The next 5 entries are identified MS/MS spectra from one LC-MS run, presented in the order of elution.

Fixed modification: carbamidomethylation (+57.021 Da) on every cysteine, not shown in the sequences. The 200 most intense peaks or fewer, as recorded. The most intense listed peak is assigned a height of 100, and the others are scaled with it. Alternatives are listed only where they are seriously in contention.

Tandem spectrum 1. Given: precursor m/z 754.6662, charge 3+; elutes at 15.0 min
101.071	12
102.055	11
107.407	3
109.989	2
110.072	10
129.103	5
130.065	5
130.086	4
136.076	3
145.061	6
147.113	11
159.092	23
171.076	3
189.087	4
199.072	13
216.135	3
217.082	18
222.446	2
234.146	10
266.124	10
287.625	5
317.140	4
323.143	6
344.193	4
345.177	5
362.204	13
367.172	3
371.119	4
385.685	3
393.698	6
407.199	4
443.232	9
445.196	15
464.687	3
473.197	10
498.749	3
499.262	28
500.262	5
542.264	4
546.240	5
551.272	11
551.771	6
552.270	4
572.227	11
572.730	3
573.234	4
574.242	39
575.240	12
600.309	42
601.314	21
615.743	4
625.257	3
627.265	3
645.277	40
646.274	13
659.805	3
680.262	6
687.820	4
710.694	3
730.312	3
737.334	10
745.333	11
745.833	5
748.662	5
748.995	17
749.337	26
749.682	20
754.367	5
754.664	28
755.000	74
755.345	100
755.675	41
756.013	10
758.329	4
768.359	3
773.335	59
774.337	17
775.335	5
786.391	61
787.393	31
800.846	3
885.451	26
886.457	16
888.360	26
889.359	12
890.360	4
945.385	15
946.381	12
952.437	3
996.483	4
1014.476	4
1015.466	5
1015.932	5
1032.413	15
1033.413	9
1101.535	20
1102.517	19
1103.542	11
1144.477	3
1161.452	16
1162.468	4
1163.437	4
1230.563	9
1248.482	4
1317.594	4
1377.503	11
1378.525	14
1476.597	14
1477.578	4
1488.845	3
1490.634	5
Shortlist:
- RCQEAQN(deam)GSESEVWTHQSK	0.99
Modifications: deamidation on N7
Formula: C91H140N30O36S
Calculated mass: 2260.9767 Da
Bonds covered: 17 of 18
Protein's organism: Homo sapiens
Order not fixed by the main ion series: R1-C2
Assignments:
101.071	imm Q
102.055	imm E
110.072	imm H
129.103	y1-H2O
130.086	y1-NH3
145.061	internal GS
147.113	y1
159.092	imm W
189.087	internal SE-CO
199.072	internal SE-H2O
216.135	y2-H2O
217.082	internal SE
234.146	y2
266.124	internal HQ
287.625	b4++
317.140	b2
323.143	b5++
344.193	y3-H2O
345.177	y3-NH3
362.204	y3
367.172	internal THQ
393.698	y6++
443.232	y7++
445.196	b3
464.687	b8-NH3++
473.197	b8++
498.749	y8-H2O++
499.262	y4
500.262	y4 iso1
542.264	y9-H2O++
551.272	y9++
551.771	y9++ iso1
552.270	y9++ iso2
572.227	b10-H2O++
572.730	b10-H2O++ iso1
573.234	b10-H2O++ iso2
574.242	b4
575.240	b4 iso1
600.309	y5
601.314	y5 iso1
615.743	b11-H2O++
627.265	b5-H2O
645.277	b5
680.262	b12-H2O++
687.820	y12++
745.333	y13++
745.833	y13++ iso1
748.662	precursor-H2O+++
748.995	precursor-NH3+++
754.664	precursor+++
755.000	precursor+++ iso1
773.335	b6
774.337	b6 iso1
775.335	b6 iso2
786.391	y6
787.393	y6 iso1
800.846	y14-NH3++
885.451	y7
886.457	y7 iso1
888.360	b7
889.359	b7 iso1
890.360	b7 iso2
945.385	b8
946.381	b8 iso1
996.483	y8-H2O
1032.413	b9
1033.413	b9 iso1
1101.535	y9
1161.452	b10
1230.563	y10
1248.482	b11
1317.594	y11
1476.597	b13

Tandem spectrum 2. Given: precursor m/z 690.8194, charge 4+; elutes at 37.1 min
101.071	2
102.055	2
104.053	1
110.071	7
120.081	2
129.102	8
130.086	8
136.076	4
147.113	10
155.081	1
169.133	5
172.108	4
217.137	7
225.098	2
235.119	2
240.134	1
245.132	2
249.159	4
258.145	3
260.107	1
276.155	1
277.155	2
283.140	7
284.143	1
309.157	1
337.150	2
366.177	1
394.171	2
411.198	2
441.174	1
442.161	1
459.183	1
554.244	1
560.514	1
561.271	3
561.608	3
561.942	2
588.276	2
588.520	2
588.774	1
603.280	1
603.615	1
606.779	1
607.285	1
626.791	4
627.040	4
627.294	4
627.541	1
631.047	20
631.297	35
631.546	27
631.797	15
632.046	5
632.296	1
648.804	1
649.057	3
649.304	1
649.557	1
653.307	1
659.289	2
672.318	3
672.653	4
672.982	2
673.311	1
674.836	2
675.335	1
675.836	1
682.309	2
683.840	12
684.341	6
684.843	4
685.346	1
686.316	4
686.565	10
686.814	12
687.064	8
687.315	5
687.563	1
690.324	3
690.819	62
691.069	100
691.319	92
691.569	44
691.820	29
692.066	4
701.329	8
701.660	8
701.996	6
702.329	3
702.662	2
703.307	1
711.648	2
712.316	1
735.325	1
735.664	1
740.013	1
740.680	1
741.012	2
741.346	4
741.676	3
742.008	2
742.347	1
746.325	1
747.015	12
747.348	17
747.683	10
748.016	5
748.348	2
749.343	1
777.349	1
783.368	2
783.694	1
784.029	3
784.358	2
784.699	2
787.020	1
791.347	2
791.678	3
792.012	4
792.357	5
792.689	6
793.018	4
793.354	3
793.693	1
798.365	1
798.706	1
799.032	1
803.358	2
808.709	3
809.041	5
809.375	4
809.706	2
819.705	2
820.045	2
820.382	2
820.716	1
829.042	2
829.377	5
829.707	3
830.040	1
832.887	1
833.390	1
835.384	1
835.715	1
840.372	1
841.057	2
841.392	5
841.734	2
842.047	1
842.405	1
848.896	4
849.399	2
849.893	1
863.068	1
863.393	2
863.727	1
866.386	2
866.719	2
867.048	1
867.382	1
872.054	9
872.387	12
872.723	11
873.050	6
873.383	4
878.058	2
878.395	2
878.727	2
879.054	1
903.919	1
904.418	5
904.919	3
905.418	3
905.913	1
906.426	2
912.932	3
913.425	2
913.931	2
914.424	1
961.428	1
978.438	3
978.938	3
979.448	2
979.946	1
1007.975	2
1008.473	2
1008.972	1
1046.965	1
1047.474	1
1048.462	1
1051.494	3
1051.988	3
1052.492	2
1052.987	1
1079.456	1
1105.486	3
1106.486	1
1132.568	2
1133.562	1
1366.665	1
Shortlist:
- (pyro)-QGAPGQHSGFEYSRSGNPTRNCLEK	0.90
Modifications: cyclisation to pyroglutamate on the N-terminus
Formula: C115H174N38O40S
Calculated mass: 2759.2470 Da
Bonds covered: 12 of 24
Protein's organism: Homo sapiens
Order not fixed by the main ion series: Q1-G2, F10-E11, Y12-C22
Assignments:
101.071	imm Q
102.055	imm E
110.071	imm H
120.081	imm F
129.102	y1-H2O
130.086	y1-NH3
136.076	imm Y
147.113	y1
258.145	y2-H2O
276.155	y2
283.140	internal PGQ
284.143	internal PGQ iso1
309.157	a4
337.150	b4
366.177	a5
394.171	b5
561.271	y14+++
561.608	y14+++ iso1
561.942	y14+++ iso2
631.047	y22++++
631.297	a7
648.804	y23++++
649.057	y23++++ iso1
649.304	y23++++ iso2
649.557	y23++++ iso3
653.307	y16+++
659.289	b7
672.318	y17+++
672.653	y17+++ iso1
672.982	y17+++ iso2
673.311	y17+++ iso3
686.316	precursor-H2O++++
686.565	precursor-NH3++++
686.814	precursor-NH3++++ iso1
687.064	precursor-NH3++++ iso2
687.315	precursor-NH3++++ iso3
690.819	precursor++++
691.069	precursor++++ iso1
691.319	precursor++++ iso2
691.569	precursor++++ iso3
701.329	y18+++
701.660	y18+++ iso1
701.996	y18+++ iso2
702.329	y18+++ iso3
746.325	b8
747.015	y19+++
747.348	y19+++ iso1
747.683	y19+++ iso2
748.016	y19+++ iso3
791.347	b22+++
791.678	b22+++ iso1
792.012	b22+++ iso2
808.709	y21+++
809.041	y21+++ iso1
809.375	y21+++ iso2
809.706	y21+++ iso3
829.042	b23+++
829.377	b23+++ iso1
829.707	b23+++ iso2
830.040	b23+++ iso3
832.887	y14-NH3++
833.390	y14-NH3++ iso1
841.057	y22+++
841.392	y22+++ iso1
841.734	y22+++ iso2
872.054	b24+++
872.387	b24+++ iso1
872.723	b24+++ iso2
873.050	b24+++ iso3
1007.975	y17++
1008.473	y17++ iso1
1008.972	y17++ iso2
1051.494	y18++
1051.988	y18++ iso1
1052.492	y18++ iso2
1052.987	y18++ iso3
1079.456	b11

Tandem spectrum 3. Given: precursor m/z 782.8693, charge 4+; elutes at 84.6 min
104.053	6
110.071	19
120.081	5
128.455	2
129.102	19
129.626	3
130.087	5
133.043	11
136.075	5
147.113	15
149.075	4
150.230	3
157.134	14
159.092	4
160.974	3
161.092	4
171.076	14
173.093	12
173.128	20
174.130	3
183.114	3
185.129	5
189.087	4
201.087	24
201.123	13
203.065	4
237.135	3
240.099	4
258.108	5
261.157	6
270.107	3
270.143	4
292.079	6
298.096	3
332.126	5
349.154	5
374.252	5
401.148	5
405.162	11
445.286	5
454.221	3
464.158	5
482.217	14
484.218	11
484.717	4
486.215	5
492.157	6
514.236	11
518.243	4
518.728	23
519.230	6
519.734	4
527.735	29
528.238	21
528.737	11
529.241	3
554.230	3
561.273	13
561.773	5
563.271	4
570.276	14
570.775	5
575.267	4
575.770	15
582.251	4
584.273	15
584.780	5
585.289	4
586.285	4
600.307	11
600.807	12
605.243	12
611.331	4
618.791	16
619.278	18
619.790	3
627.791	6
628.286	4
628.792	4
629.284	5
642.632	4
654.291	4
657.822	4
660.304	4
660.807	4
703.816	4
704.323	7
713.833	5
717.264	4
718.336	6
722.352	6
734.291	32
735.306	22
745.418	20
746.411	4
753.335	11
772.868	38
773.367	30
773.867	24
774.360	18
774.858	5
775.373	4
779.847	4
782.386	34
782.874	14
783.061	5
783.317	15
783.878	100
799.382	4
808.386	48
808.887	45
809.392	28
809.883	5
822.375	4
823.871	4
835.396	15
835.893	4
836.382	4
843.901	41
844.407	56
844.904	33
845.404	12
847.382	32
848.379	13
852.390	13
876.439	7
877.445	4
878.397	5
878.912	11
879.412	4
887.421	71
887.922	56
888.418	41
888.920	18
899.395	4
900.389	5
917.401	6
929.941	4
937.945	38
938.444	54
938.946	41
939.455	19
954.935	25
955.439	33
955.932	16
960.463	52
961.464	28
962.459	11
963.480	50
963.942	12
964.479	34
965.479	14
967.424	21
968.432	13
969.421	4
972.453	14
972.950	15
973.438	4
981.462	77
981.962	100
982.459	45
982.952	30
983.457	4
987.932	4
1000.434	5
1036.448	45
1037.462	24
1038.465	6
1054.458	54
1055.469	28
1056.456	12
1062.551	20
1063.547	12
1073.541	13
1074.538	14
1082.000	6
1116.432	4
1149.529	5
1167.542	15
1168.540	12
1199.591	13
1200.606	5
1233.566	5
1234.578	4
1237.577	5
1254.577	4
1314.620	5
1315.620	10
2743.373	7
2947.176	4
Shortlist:
- ALCHPSSVDSLSTSAATEDHVSMGGWAARK	0.99
Modifications: only the fixed ones
Formula: C130H206N40O46S2
Calculated mass: 3127.4451 Da
Bonds covered: 22 of 29
Protein's organism: Homo sapiens
Order not fixed by the main ion series: A1-L2, C3-H4, P5-S7, G24-W26, A28-R29
Assignments:
104.053	imm M
110.071	imm H
129.102	y1-H2O
130.087	y1-NH3
133.043	imm C(cam)
147.113	y1
157.134	a2
159.092	imm W
161.092	internal ST-CO
171.076	internal ST-H2O
173.093	internal AT
173.128	internal SL-CO
174.130	internal SL-CO iso1
183.114	internal SL-H2O
185.129	b2
189.087	internal ST
201.123	internal SL
203.065	internal DS
237.135	internal HV
298.096	internal CH
374.252	y3
445.286	y4
454.221	a4
482.217	b4
484.218	b9++
484.717	b9++ iso1
486.215	internal PSSVD
518.728	b10-H2O++
519.230	b10-H2O++ iso1
519.734	b10-H2O++ iso2
527.735	b10++
528.238	b10++ iso1
528.737	b10++ iso2
529.241	b10++ iso3
575.267	b11-H2O++
584.273	b11++
584.780	b11++ iso1
600.307	y11++
600.807	y11++ iso1
618.791	b12-H2O++
627.791	b12++
657.822	y12++
713.833	y13-NH3++
722.352	y13++
745.418	y7
753.335	b7
772.868	y14++
773.367	y14++ iso1
773.867	y14++ iso2
799.382	y15-H2O++
808.386	y15++
808.887	y15++ iso1
809.392	y15++ iso2
835.396	y16-NH3++
835.893	y16-NH3++ iso1
843.901	y16++
844.407	y16++ iso1
844.904	y16++ iso2
845.404	y16++ iso3
852.390	b8
876.439	y8
877.445	y8 iso1
878.912	y17-NH3++
879.412	y17-NH3++ iso1
887.421	y17++
887.922	y17++ iso1
888.418	y17++ iso2
888.920	y17++ iso3
937.945	y18++
938.444	y18++ iso1
938.946	y18++ iso2
939.455	y18++ iso3
963.480	y9
964.479	y9 iso1
965.479	y9 iso2
967.424	b9
968.432	b9 iso1
972.453	y19-H2O++
972.950	y19-H2O++ iso1
981.462	y19++
981.962	y19++ iso1
982.459	y19++ iso2
1036.448	b10-H2O
1054.458	b10
1055.469	b10 iso1
1062.551	y10
1063.547	y10 iso1
1149.529	b11-H2O
1167.542	b11
1168.540	b11 iso1
1199.591	y11
1254.577	b12
1314.620	y12
1315.620	y26-NH3++
Likely interfering peptide: AEMCILIDENDNK, 2+, precursor 782.85. Ions: b2 201.087, y2 261.157, b3 332.126, b4 492.157, b5 605.243, y6 734.291, y7 847.382, y8 960.463, y9 1073.541

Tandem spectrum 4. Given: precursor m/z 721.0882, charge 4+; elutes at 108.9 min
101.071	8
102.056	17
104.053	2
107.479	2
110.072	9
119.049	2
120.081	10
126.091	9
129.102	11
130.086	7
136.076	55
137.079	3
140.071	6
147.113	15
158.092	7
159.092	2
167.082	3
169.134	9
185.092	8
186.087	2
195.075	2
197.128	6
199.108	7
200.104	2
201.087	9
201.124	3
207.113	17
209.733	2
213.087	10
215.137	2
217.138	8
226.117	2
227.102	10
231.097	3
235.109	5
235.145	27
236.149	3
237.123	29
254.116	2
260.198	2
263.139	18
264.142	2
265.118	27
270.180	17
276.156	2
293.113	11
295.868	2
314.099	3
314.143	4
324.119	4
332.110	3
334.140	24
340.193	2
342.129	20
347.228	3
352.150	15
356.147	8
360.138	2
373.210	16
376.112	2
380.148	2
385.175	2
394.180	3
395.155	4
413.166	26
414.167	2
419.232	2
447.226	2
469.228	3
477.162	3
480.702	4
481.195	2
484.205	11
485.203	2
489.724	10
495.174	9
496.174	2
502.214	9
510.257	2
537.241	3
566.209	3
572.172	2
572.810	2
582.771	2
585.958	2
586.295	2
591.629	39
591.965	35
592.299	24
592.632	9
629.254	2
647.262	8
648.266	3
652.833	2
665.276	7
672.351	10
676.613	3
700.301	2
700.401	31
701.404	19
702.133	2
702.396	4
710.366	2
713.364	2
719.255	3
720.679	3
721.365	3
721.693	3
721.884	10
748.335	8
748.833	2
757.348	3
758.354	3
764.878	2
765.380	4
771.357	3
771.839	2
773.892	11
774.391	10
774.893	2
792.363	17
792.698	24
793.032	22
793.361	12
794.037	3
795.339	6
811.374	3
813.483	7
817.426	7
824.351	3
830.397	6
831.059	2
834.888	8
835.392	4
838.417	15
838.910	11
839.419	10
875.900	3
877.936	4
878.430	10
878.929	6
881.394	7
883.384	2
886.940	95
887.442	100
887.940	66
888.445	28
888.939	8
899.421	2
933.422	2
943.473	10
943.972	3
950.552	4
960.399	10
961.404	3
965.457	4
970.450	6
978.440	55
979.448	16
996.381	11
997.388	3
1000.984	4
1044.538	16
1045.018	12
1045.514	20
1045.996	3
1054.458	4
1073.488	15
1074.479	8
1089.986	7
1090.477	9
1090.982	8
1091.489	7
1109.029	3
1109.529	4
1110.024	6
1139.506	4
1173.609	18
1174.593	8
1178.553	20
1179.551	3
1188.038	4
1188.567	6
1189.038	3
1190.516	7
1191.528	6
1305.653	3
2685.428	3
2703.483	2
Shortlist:
- ETEAAYESDIPEELCGHHLPQQSLK	0.99
Modifications: only the fixed ones
Formula: C123H189N33O45S
Calculated mass: 2880.3236 Da
Bonds covered: 16 of 24
Protein's organism: Homo sapiens
Order not fixed by the main ion series: E1-T2, E7-S8, E13-L14, G16-H18, P20-Q22
Assignments:
101.071	imm Q
102.056	a1
110.072	imm H
129.102	y1-H2O
130.086	y1-NH3
136.076	imm Y
137.079	imm Y iso1
147.113	y1
213.087	b2-H2O
231.097	b2
260.198	y2
314.099	internal ESD-H2O
332.110	internal ESD
342.129	b3-H2O
347.228	y3
356.147	internal PEE
360.138	b3
413.166	b4-H2O
414.167	b4-H2O iso1
469.228	internal IPEE
484.205	b5-H2O
495.174	internal YESD
496.174	internal YESD iso1
502.214	b5
572.810	y10++
591.629	y15+++
591.965	y15+++ iso1
592.299	y15+++ iso2
592.632	y15+++ iso3
647.262	b6-H2O
648.266	b6-H2O iso1
652.833	y11++
665.276	b6
700.401	y6
701.404	y6 iso1
764.878	y13-H2O++
765.380	y13-NH3++
773.892	y13++
774.391	y13++ iso1
774.893	y13++ iso2
813.483	y7
838.417	y14++
877.936	y15-H2O++
878.430	y15-NH3++
878.929	y15-NH3++ iso1
886.940	y15++
887.442	y15++ iso1
887.940	y15++ iso2
888.445	y15++ iso3
943.473	y16++
943.972	y16++ iso1
996.381	b9
997.388	b9 iso1
1000.984	y17++
1109.029	y19++
1109.529	y19++ iso1
1110.024	y19++ iso2

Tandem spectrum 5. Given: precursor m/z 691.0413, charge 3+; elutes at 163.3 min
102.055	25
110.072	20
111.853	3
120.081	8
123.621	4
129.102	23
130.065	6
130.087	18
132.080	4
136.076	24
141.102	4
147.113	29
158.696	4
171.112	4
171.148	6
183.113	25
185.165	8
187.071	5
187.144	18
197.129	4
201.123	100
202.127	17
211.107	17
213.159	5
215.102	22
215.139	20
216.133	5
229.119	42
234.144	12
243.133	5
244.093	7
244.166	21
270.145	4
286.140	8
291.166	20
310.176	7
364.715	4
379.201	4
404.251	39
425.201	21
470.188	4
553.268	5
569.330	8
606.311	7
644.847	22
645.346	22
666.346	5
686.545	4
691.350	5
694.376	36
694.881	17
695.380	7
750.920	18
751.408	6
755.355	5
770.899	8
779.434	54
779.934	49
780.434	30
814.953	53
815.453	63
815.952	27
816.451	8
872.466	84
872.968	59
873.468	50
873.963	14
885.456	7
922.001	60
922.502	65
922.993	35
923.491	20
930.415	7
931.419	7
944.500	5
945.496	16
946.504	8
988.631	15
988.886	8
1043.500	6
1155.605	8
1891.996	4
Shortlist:
- EVVDAGLVGLERQVSDLGSK	0.99
Modifications: none
Formula: C88H151N25O32
Calculated mass: 2070.0957 Da
Bonds covered: 12 of 19
Protein's organism: Homo sapiens
Order not fixed by the main ion series: E1-V2, G9-V14, S15-D16
Assignments:
102.055	a1
129.102	y1-H2O
130.087	y1-NH3
147.113	y1
171.112	internal GL
185.165	internal LV-CO
187.071	internal DA
201.123	a2
202.127	a2 iso1
211.107	b2-H2O
213.159	internal LV
215.102	internal VD
215.139	internal LE-CO
216.133	y2-H2O
229.119	b2
234.144	y2
243.133	internal LE
244.093	internal DAG
286.140	internal VDA
291.166	y3
310.176	b3-H2O
404.251	y4
425.201	b4-H2O
606.311	y6
644.847	y12++
645.346	y12++ iso1
666.346	b7-H2O
694.376	y13++
694.881	y13++ iso1
695.380	y13++ iso2
750.920	y14++
779.434	y15++
779.934	y15++ iso1
780.434	y15++ iso2
814.953	y16++
815.453	y16++ iso1
815.952	y16++ iso2
816.451	y16++ iso3
872.466	y17++
872.968	y17++ iso1
873.468	y17++ iso2
873.963	y17++ iso3
922.001	y18++
922.502	y18++ iso1

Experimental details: Sample: Homo sapiens. Experimental condition: method: Q Exactive, LC-MS/MS. Peptides were generated by digestion with trypsin. Note that fragmentation was by HCD.